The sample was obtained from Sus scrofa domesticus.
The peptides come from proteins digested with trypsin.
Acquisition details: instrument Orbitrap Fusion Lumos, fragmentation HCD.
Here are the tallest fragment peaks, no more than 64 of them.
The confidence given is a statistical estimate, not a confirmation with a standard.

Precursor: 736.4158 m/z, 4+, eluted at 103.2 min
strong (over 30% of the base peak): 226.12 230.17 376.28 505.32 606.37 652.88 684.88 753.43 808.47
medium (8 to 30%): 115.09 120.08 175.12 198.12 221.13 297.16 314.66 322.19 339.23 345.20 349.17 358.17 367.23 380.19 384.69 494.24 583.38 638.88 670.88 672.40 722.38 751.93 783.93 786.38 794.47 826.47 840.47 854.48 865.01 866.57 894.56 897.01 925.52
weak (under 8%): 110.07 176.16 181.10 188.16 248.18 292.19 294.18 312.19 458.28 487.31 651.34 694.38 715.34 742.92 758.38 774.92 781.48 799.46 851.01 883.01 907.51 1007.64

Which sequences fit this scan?
(+229.16)-HM(+15.99)NSAPQK(+229.16)PTLIPQATFTEK(+229.16)
Probability correct: 0.99

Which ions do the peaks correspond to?
230.17 = whole tag, 606.37 = y3, 376.28 = y1, 226.12 = internal PQ, 505.32 = y2, 753.43 = y4, 684.88 = b8(2+), 840.47 = b11(2+), 349.17 = b4-18(2+), 854.48 = y5, 786.38 = b5, 783.93 = b10(2+), 367.23 = b1, 583.38 = internal PQK(+229.16), 297.16 = internal APQ, 925.52 = y6, 120.08 = imm. F, 358.17 = b4(2+), 339.23 = a1, 897.01 = b12(2+), 722.38 = b5-64, 894.56 = internal PQK(+229.16)PTL, 384.69 = b5-18(2+), 198.12 = internal PQ-28, 314.66 = b3(2+), 907.51 = y6-18, 487.31 = y2-18, 781.48 = internal PQK(+229.16)PT, 758.38 = a5, 651.34 = b4-64, 715.34 = b4, 110.07 = imm. H, 774.92 = b10-18(2+), 294.18 = internal PTL-18, 312.19 = internal PTL

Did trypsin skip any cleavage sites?
Missed cleavages: none.